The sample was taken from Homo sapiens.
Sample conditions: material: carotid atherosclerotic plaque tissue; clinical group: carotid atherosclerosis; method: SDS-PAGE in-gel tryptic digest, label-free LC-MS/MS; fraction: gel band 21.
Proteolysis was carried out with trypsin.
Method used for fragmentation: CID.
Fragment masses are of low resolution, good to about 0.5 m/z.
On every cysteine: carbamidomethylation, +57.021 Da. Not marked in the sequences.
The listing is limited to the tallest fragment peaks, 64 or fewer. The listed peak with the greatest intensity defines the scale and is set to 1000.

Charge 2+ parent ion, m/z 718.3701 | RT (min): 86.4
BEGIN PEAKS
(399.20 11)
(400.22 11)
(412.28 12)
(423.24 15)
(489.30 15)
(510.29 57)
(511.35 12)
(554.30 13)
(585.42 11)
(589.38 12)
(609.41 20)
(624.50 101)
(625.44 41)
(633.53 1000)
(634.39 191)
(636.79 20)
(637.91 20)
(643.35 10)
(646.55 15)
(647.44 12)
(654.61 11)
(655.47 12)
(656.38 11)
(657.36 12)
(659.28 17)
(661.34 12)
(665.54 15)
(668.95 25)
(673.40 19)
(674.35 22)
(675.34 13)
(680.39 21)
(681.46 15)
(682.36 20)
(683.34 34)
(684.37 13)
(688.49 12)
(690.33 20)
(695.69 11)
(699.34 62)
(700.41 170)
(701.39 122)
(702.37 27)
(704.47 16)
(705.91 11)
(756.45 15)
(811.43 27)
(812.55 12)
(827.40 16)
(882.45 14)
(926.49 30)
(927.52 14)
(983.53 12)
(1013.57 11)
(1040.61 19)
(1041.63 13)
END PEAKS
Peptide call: VAPQGTAMAVSTFR
Certainty: 0.99
Error: -2.3 ppm; Explained intensity: 53%; Species: Homo sapiens; Neutral mass: 1434.726 Da; Termini: one end was not made by the enzyme
Peak labels: 633.53 [y12 2+], 624.50 [y12-H2O 2+], 510.29 [y4], 926.49 [b10], 811.43 [y7], 668.95 [y13 2+], 680.39 [y6], 609.41 [y5], 927.52 [b10 isotope], 812.55 [y7 isotope], 511.35 [y4 isotope]